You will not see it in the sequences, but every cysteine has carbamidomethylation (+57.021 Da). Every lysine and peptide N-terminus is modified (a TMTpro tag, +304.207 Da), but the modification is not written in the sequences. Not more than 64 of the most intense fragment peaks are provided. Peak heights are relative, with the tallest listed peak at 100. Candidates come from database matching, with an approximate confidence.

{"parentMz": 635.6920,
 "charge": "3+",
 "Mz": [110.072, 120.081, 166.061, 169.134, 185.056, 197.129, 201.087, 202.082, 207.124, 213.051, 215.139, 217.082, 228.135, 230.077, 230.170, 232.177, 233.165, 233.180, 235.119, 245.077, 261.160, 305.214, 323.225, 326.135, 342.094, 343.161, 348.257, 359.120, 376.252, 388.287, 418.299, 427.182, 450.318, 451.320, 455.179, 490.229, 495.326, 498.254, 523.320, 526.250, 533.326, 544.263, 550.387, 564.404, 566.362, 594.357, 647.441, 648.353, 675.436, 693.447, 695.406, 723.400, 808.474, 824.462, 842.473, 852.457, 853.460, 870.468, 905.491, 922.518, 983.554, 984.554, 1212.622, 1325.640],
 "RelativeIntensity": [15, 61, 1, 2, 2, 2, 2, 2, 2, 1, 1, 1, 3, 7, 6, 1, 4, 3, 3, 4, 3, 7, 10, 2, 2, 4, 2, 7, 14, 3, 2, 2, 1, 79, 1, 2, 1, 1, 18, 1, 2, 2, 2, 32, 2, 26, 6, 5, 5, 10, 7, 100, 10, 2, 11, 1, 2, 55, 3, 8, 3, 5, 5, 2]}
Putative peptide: AFAEFLNDEIK
Est. probability: 0.99
Also possible: none close
Molecular formula: C76[13C]14H139N15[15N]4O25
Precursor mass error: +0.1 ppm
Explained intensity: 84%
Bonds covered: 10 of 10
Protein match: Complement component 1 Q subcomponent-binding protein, mitochondrial (C1QBP, A0A9F2QAB6)
Taxon: Python bivittatus
Observed mass: 1904.054 Da
Residues the ladder does not order: none
Annotation: 120.08 [Imm-F]; 201.09 [AE internal]; 202.08 [ND-CO internal]; 217.08 [DE-CO internal]; 228.14 [LN internal]; 230.08 [ND internal]; 233.17 [FL-CO internal]; 245.08 [DE internal]; 261.16 [FL internal]; 305.21 [tag ion]; 343.16 [LND internal]; 348.26 [a1]; 359.12 [NDE internal]; 376.25 [b1]; 451.32 [y1]; 490.23 [FLND internal]; 495.33 [a2]; 523.32 [b2]; 564.40 [y2]; 566.36 [a3]; 594.36 [b3]; 675.44 [y3-H2O]; 693.45 [y3]; 695.41 [a4]; 723.40 [b4]; 808.47 [y4]; 842.47 [a5]; 852.46 [b5-H2O]; 870.47 [b5]; 905.49 [y5-NH3]; 922.52 [y5]; 983.55 [b6]; 1212.62 [b8]

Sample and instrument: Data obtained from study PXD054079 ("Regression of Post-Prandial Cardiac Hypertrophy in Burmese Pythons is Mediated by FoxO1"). Organism(s): Python bivittatus. The sample: material: heart ventricle tissue; mixed: pooled feeding timepoints (TMT multiplex). The peptides result from digestion with trypsin. Measured on Q Exactive HF-X. These are deconvoluted peaks, so an ion of higher charge, the precursor included, can appear at its 1+ m/z.